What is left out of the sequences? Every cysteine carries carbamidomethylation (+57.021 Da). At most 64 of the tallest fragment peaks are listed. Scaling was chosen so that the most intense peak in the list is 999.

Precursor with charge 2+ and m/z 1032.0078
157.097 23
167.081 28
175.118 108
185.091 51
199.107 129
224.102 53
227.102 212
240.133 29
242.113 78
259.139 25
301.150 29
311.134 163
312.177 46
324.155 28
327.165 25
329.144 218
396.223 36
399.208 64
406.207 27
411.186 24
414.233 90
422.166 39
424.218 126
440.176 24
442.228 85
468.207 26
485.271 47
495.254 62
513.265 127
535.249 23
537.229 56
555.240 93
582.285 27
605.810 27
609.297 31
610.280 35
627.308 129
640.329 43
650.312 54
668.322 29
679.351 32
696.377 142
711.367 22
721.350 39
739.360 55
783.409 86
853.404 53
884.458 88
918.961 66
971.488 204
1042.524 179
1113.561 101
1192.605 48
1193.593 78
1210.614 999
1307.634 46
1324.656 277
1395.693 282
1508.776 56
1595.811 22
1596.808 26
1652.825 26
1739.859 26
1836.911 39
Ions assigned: 175.118 -> y(1) +R, 312.177 -> y(2) +H, 399.208 -> y(3) +S, 696.377 -> y(6) +PSL, 783.409 -> y(7) +S, 884.458 -> y(8) +T, 971.488 -> y(9) +S, 1042.524 -> y(10) +A, 1113.561 -> y(11) +A, 1210.614 -> y(12) +P, 605.810 -> y(12)++, 1324.656 -> y(13) +N, 1395.693 -> y(14) +A, 1508.776 -> y(15) +I, 1595.811 -> y(16) +S, 1652.825 -> y(17) +G, 1739.859 -> y(18) +S, 1836.911 -> y(19) +P, 918.961 -> y(19)++, 227.102 -> b(2) +PE, 324.155 -> b(3) +P, 411.186 -> b(4) +S, 468.207 -> b(5) +G, 555.240 -> b(6) +S, 668.322 -> b(7) +I, 739.360 -> b(8) +A, 853.404 -> b(9) +N, 679.351 -> y(6)-NH3, 1192.605 -> y(12)-H2O, 1193.593 -> y(12)-NH3, 1307.634 -> y(13)-NH3, 537.229 -> b(6)-H2O, 650.312 -> b(7)-H2O, 721.350 -> b(8)-H2O, 199.107 -> a(2), 640.329 -> a(7), 711.367 -> a(8), 157.097 -> int PS-CO, 167.081 -> int PS-H2O, 185.091 -> int PS, 224.102 -> int PSG-H2O, 240.133 -> int PAA, 242.113 -> int PSG, 327.165 -> int PAAS, 329.144 -> int PSGS, 396.223 -> int IANP, 442.228 -> int PSGSI, 513.265 -> int PSGSIA, 1596.808 -> y(16) M+1
Putative peptide: PEPSGSIANPAASTSPSLSHR
Est. probability: 99%
Could also be: none
Mods: none; Calculated monoisotopic mass: 2062.0079 Da; Error: -3.3 ppm; Share of listed intensity explained: 84%; Protein's organism: Homo sapiens

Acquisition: This sample is of Homo sapiens origin. Fragmentation technique: HCD.